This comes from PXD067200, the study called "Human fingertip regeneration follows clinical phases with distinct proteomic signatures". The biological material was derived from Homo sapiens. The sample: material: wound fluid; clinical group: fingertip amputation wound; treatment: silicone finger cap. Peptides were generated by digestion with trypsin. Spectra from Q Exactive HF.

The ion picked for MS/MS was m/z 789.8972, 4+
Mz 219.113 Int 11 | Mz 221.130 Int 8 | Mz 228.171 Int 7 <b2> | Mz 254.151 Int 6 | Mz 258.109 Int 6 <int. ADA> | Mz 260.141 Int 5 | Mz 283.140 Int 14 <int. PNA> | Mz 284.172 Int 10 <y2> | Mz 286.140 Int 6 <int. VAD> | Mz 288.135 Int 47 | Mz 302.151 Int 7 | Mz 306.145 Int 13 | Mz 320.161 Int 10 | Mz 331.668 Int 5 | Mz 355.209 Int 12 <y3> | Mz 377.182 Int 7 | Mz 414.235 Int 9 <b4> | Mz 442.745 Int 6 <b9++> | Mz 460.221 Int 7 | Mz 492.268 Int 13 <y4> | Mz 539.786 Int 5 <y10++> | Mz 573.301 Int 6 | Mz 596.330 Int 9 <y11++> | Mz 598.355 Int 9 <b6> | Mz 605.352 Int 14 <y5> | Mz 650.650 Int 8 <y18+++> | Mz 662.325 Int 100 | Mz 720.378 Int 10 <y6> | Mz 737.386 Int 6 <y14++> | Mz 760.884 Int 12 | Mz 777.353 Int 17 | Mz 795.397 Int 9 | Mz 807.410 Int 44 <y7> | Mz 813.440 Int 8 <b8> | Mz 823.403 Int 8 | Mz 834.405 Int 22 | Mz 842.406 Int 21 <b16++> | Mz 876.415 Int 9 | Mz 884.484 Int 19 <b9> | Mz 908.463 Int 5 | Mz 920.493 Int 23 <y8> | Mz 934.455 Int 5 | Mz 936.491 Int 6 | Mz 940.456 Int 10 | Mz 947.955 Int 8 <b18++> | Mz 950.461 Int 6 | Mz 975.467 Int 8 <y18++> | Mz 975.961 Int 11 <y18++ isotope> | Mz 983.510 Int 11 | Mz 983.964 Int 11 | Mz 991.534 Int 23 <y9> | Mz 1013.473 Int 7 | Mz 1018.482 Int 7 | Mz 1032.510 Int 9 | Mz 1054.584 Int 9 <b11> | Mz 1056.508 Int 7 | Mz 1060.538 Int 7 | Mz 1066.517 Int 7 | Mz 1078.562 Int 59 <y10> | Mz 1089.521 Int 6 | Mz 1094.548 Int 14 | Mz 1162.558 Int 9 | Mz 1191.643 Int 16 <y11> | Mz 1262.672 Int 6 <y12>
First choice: KVADALTNAVAH(ox)VDDM(ox)PNALSALSDLHAHK
P(correct): 40%
Other contenders: KVADALTNAVAHVDDM(ox)P(ox)NALSALSDLHAHK (30%)
Precursor neutral mass: 3155.560 Da